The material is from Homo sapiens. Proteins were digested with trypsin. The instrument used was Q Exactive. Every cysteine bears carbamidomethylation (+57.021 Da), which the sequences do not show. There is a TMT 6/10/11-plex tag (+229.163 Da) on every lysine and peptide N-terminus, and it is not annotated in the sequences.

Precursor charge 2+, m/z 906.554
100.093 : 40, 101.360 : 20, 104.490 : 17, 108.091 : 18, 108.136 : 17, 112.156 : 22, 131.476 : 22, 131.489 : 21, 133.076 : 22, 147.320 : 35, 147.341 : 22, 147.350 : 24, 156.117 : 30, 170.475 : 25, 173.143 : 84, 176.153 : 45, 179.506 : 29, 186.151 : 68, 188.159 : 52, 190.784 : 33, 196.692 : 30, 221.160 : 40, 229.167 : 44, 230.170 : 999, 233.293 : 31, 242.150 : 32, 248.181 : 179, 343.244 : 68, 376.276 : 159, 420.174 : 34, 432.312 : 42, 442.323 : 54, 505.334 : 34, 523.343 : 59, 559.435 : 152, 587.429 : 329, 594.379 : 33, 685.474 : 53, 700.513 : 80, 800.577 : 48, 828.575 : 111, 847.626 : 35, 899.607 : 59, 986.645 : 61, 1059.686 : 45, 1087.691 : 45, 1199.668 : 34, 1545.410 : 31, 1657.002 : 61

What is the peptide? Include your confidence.
KIQASTMAFK (0.99)

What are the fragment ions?
whole tag 230.170
y1 376.276
y2-H2O 505.334
y2 523.343
a1 559.435
b1 587.429
y3 594.379
b2 700.513
a3 800.577
b3 828.575
b4 899.607
b5 986.645
a6 1059.686
b6 1087.691